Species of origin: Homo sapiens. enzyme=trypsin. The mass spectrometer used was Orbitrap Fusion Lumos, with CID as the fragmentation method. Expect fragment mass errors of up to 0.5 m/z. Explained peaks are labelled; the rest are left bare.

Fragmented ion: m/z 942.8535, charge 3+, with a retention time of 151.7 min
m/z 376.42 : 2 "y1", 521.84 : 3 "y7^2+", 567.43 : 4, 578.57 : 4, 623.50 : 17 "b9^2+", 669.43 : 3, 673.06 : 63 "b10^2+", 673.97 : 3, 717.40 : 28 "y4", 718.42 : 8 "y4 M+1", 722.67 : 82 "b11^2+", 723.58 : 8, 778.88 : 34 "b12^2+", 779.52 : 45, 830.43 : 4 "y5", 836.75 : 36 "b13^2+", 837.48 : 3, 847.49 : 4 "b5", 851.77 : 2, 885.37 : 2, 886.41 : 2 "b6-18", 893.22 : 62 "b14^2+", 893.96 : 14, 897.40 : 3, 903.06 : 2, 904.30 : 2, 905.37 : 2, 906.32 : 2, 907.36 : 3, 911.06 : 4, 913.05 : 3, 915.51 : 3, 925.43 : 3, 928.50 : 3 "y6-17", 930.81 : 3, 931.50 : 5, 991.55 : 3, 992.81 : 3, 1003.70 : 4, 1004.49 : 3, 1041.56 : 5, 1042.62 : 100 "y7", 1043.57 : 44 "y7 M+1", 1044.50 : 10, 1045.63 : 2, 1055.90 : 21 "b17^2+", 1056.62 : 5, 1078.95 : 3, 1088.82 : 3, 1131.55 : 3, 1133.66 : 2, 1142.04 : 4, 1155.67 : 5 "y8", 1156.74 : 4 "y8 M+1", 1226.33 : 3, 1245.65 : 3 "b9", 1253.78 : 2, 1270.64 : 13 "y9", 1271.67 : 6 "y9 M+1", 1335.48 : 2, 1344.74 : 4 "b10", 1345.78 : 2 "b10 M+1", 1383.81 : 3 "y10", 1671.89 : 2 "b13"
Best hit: [+229.1629]-M[+15.9949]VEEIGVELVVLDLPDLPEDK[+229.1629] (confidence 0.99)
Modified residues: a TMT 6/10/11-plex tag on the N-terminus, oxidation on M1 and a TMT 6/10/11-plex tag on K21 | Elemental formula: C121[13C]8H214N24[15N]2O41S | Mass error: -0.1 ppm | Share of listed intensity explained: 75% | Bonds covered: 10 of 20 | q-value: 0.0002 | From protein: Hypoxia up-regulated protein 1 (HYOU1, Q9Y4L1) | Protein positions: 695-715 | Protein's organism: Homo sapiens | Precursor neutral mass: 2825.539 Da